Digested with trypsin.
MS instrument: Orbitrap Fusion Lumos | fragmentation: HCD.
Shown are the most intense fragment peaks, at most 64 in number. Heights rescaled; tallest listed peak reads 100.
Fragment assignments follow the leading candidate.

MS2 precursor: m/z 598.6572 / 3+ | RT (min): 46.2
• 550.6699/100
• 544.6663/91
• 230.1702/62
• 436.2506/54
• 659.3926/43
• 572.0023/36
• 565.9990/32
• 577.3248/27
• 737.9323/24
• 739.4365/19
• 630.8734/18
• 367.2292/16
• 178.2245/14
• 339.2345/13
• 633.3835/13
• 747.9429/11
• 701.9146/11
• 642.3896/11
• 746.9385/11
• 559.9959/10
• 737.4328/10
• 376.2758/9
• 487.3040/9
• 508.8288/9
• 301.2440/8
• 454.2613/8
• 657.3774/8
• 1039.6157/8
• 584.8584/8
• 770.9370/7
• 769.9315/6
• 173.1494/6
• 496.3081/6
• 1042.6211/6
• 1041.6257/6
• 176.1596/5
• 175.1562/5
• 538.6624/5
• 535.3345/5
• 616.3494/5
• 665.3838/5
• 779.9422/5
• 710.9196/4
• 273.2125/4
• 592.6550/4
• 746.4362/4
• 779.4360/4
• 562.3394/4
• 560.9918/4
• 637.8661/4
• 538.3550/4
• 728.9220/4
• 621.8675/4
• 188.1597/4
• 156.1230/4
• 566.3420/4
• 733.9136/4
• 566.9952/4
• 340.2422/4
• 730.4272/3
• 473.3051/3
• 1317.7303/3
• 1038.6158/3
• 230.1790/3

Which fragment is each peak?
376.2758: y1 +K[+229.1629], 562.3394: y3 +GE, 659.3926: y4 +P, 508.8288: y5^2 +K[+229.1629], 630.8734: y7^2 +PM[+15.9949], 367.2292: b1 +[+229.1629]-H, 487.3040: y2-18, 621.8675: y7-18^2, 665.3838: y8-98^2, 436.2506: b2-98, 339.2345: a1, 565.9990: prec-98^3, 577.3248: prec-64^3, 592.6550: prec-18^3, 230.1702: intact tag

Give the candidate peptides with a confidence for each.
[+229.1629]-HS[+79.9663]PM[+15.9949]K[+229.1629]PGEK[+229.1629]
Assignment confidence: very high, 99%

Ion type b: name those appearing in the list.
b1.

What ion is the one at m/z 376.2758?
The peak at m/z 376.2758 is the ion y1, which here means the last residue (K), charge 1+.

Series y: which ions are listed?
y1, y3, y4, y5 and y7.

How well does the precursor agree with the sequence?
The error is -1.0 ppm relative to the theoretical m/z of 598.6578.